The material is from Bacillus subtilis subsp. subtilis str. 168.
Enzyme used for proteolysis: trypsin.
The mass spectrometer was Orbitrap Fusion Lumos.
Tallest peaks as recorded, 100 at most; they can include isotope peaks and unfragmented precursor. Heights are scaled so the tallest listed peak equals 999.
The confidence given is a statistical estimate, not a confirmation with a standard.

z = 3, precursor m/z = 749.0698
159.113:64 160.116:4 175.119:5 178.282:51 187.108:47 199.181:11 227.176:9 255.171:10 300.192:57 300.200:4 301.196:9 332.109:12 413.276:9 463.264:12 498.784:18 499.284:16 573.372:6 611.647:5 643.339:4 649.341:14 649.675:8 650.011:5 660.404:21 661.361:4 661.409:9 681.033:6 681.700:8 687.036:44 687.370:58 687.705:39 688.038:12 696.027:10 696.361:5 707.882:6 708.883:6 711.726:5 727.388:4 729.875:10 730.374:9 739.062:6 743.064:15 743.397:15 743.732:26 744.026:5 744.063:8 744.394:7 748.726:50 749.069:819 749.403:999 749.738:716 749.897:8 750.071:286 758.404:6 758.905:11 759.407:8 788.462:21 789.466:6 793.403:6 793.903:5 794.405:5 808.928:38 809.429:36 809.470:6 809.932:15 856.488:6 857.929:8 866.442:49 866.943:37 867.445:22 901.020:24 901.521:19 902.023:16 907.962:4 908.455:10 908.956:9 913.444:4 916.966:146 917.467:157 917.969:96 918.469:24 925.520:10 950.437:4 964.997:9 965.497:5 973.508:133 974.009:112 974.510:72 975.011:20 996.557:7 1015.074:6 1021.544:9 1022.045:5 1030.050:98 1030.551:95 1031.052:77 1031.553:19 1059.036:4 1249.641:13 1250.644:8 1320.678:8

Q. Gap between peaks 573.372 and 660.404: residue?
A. With a residue mass of 87.032, serine (S) matches the gap of 87.032.

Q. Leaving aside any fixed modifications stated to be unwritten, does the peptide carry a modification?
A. The answer is no.

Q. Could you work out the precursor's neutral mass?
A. It is 2244.188 Da, since (m/z − 1.00728) × 3 gives that value.

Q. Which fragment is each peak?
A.
mz,ion
159.11,a2
160.12,a2 iso1
175.12,y1
187.11,b2
199.18,internal LL-CO
227.18,internal LL
300.19,b3
301.20,b3 iso1
413.28,b4
463.26,y8²⁺
498.78,y9²⁺
499.28,y9²⁺ iso1
573.37,y5
649.34,y17³⁺
649.68,y17³⁺ iso1
650.01,y17³⁺ iso2
660.40,y6
661.41,y6 iso1
687.04,y18³⁺
687.37,y18³⁺ iso1
687.71,y18³⁺ iso2
688.04,y18³⁺ iso3
707.88,y12²⁺
743.06,precursor-H2O³⁺
743.40,precursor-H2O³⁺ iso1
743.73,precursor-H2O³⁺ iso2
744.06,precursor-H2O³⁺ iso3
749.07,precursor³⁺
749.40,precursor³⁺ iso1
749.74,precursor³⁺ iso2
750.07,precursor³⁺ iso3
758.40,y13²⁺
758.91,y13²⁺ iso1
759.41,y13²⁺ iso2
788.46,y7
789.47,y7 iso1
793.40,b14²⁺
793.90,b14²⁺ iso1
794.41,b14²⁺ iso2
808.93,y14²⁺
809.43,y14²⁺ iso1
809.93,y14²⁺ iso2
857.93,y15-NH3²⁺
866.44,y15²⁺
866.94,y15²⁺ iso1
867.45,y15²⁺ iso2
907.96,y16-H2O²⁺
908.46,y16-NH3²⁺
908.96,y16-NH3²⁺ iso1
916.97,y16²⁺
917.47,y16²⁺ iso1
917.97,y16²⁺ iso2
918.47,y16²⁺ iso3
925.52,y8
965.00,y17-NH3²⁺
965.50,y17-NH3²⁺ iso1
973.51,y17²⁺
974.01,y17²⁺ iso1
974.51,y17²⁺ iso2
975.01,y17²⁺ iso3
996.56,y9
1021.54,y18-NH3²⁺
1022.05,y18-NH3²⁺ iso1
1030.05,y18²⁺
1030.55,y18²⁺ iso1
1031.05,y18²⁺ iso2
1031.55,y18²⁺ iso3
1249.64,b11
1250.64,b11 iso1
1320.68,b12

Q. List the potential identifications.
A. SVLLTDTTFRDAHQSLLATR (very high)